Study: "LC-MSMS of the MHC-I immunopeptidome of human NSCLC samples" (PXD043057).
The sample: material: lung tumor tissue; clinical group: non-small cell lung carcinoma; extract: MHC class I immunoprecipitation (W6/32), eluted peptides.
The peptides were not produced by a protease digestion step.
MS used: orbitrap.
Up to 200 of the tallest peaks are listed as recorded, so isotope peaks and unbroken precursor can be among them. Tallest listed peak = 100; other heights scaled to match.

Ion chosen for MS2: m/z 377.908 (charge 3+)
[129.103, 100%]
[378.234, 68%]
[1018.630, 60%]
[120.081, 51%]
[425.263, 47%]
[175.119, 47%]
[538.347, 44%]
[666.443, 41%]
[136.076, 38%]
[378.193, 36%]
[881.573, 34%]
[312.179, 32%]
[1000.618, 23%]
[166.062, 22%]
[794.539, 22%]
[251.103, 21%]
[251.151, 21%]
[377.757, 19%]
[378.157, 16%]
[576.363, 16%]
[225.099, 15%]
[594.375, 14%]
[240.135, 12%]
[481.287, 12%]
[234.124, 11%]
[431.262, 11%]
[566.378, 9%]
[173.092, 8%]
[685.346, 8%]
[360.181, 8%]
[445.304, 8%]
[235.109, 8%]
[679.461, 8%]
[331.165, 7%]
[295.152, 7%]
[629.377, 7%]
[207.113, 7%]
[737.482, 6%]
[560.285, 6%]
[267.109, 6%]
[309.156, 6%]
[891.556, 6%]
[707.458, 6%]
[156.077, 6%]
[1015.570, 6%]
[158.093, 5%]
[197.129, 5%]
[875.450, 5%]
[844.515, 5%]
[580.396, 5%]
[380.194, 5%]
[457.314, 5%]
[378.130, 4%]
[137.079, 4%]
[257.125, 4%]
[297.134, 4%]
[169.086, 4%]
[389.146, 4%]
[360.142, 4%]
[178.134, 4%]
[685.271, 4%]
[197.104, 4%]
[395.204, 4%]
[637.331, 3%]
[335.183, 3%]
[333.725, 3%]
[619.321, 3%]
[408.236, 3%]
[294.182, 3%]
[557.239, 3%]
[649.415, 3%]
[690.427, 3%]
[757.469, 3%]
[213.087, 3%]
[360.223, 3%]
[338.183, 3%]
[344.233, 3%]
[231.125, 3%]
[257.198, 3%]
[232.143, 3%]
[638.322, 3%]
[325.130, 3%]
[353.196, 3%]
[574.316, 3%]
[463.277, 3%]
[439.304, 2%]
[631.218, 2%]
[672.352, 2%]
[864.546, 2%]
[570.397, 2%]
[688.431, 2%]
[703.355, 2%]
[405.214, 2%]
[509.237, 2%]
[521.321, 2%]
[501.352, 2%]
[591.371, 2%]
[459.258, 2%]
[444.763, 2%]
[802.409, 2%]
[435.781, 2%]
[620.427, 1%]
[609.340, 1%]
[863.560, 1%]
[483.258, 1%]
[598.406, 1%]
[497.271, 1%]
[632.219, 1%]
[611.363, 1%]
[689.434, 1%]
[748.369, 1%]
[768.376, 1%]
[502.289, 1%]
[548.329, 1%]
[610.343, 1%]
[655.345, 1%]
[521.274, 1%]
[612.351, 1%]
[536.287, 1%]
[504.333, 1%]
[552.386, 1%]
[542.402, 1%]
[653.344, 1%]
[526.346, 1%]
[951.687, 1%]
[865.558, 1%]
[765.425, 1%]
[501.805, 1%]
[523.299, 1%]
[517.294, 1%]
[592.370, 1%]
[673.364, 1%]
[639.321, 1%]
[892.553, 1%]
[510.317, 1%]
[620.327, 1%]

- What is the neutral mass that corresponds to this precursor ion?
  The expression (m/z − 1.00728) × 3 evaluates to 1130.702 Da.

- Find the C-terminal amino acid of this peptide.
  Arginine, written R.

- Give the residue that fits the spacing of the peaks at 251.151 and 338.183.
  Spacing 87.032 -> serine (S), residue mass 87.032.

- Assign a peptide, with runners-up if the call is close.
  IHSKKLIHR [99%]

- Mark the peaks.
  - y8, 1018.630
- y3, 425.263
- y1, 175.119
- y4, 538.347
- y5, 666.443
- y7, 881.573
- y2, 312.179
- y8-H2O, 1000.618
- y6, 794.539
- b2, 251.151
- b5-H2O, 576.363
- internal-HS, 225.099
- b5, 594.375
- internal-HSKK, 481.287
- a5, 566.378
- a6, 679.461
- y2-NH3, 295.152
- b6, 707.458
- y1-NH3, 158.093
- internal-SKKL, 457.314
- internal-HS-CO, 197.104
- internal-HSK-H2O, 335.183
- y5^2+, 333.725
- y3-NH3, 408.236
- y5-NH3, 649.415
- b6-NH3, 690.427
- b3, 338.183
- internal-SKK, 344.233
- internal-KK, 257.198
- internal-HSK, 353.196
- y7-NH3, 864.546
- y4-NH3, 521.321
- y7-H2O, 863.560